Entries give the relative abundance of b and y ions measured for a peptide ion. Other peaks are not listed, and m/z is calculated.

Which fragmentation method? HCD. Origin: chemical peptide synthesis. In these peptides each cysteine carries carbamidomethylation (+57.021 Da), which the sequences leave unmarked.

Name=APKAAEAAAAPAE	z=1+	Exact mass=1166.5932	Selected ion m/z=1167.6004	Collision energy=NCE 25
ProductMz & intensity & Ion \\
316.150 & 2 & y3 \\
368.229 & 2 & b4 \\
439.266 & 3 & b5 \\
568.309 & 5 & b6 \\
639.346 & 10 & b7 \\
710.383 & 16 & b8 \\
781.420 & 28 & b9 \\
852.457 & 100 & b10 \\
949.510 & 2 & b11 \\
999.511 & 3 & y11 \\
1020.547 & 4 & b12 \\

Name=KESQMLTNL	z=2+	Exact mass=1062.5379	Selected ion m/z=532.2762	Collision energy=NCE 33
ProductMz & intensity & Ion \\
132.102 & 36 & y1 \\
237.121 & 2 & b4^2 \\
246.145 & 45 & y2 \\
258.145 & 11 & b2 \\
302.642 & 3 & b5^2 \\
345.177 & 6 & b3 \\
347.193 & 17 & y3 \\
359.184 & 6 & b6^2 \\
409.707 & 17 & b7^2 \\
460.277 & 2 & y4 \\
473.235 & 40 & b4 \\
604.276 & 100 & b5 \\
717.360 & 56 & b6 \\
818.408 & 29 & b7 \\
932.451 & 23 & b8 \\

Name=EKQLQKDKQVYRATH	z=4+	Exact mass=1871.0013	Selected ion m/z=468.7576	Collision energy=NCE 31
ProductMz & intensity & Ion \\
156.077 & 100 & y1 \\
373.196 & 10 & y9^3 \\
415.895 & 30 & y10^3 \\
437.730 & 20 & y7^2 \\
458.581 & 20 & y11^3 \\
496.276 & 70 & y12^3 \\
501.778 & 50 & y8^2 \\
538.962 & 50 & y13^3 \\
539.302 & 50 & b13^3 \\
559.291 & 50 & y9^2 \\
572.985 & 10 & b14^3 \\
581.660 & 10 & y14^3 \\
623.339 & 40 & y10^2 \\
647.326 & 20 & y5 \\
746.394 & 20 & y6 \\

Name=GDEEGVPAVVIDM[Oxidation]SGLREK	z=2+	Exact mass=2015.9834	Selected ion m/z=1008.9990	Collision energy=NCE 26
ProductMz & intensity & Ion \\
302.098 & 4 & b3 \\
431.141 & 5 & b4 \\
488.162 & 11 & b5 \\
587.231 & 41 & b6 \\
689.394 & 2 & y6 \\
715.887 & 100 & y13^2 \\
755.321 & 2 & b8 \\
793.932 & 14 & y15^2 \\
836.429 & 18 & y7 \\
854.389 & 9 & b9 \\
858.453 & 7 & y16^2 \\
922.975 & 29 & y17^2 \\
935.946 & 1 & b18^2 \\
951.456 & 12 & y8 \\
953.457 & 6 & b10 \\
980.488 & 2 & y18^2 \\
1064.541 & 12 & y9 \\
1066.542 & 2 & b11 \\
1163.609 & 16 & y10 \\
1181.568 & 5 & b12 \\
1262.677 & 7 & y11 \\
1430.767 & 88 & y13 \\

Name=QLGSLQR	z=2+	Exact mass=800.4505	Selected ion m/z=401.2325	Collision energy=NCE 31
ProductMz & intensity & Ion \\
175.119 & 15 & y1 \\
242.150 & 4 & b2 \\
252.150 & 2 & y4^2 \\
303.178 & 19 & y2 \\
416.262 & 24 & y3 \\
503.294 & 13 & y4 \\
560.315 & 100 & y5 \\
673.399 & 9 & y6 \\